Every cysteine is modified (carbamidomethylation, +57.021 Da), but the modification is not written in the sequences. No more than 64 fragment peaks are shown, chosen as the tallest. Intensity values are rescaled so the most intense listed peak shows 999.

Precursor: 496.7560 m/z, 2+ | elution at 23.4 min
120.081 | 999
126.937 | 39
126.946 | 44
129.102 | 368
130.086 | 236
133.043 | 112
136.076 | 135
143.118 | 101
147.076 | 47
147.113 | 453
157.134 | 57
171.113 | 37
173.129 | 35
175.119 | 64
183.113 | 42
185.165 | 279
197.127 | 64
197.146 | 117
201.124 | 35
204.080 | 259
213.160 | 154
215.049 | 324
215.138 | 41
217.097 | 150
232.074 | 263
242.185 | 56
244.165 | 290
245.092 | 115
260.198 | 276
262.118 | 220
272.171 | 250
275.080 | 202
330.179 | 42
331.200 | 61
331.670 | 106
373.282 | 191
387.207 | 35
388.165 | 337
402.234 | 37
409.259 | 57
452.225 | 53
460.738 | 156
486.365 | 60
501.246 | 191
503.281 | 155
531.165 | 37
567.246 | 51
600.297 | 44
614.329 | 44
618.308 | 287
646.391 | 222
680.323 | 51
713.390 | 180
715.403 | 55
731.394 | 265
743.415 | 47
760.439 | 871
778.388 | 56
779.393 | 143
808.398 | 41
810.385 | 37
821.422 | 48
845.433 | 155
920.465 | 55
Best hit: FNLDTASPK (99%)
Modified residues: none; Error: -0.0 ppm; Cleavages seen: 8 of 8; Measured neutral mass: 991.497 Da; Cleavage: one end was not made by the enzyme; Order taken from the database: none
Peak identities: immonium F (120.081); y1-H2O (129.102); y1-NH3 (130.086); y1 (147.113); y2 (244.165); b2-NH3 (245.092); b2 (262.118); y3 (331.200); y4 (402.234); y5 (503.281); y6-H2O (600.297); y6 (618.308); y7-H2O (713.390); y7 (731.394); y8 (845.433)
Probably co-isolated: ACNCLLLK [z=2] - b2 (232.074); y2 (260.198); y3 (373.282); y4 (486.365); y5 (646.391); y6 (760.439); y7 (920.465)

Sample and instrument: Digestion: trypsin. The fragments were produced by HCD.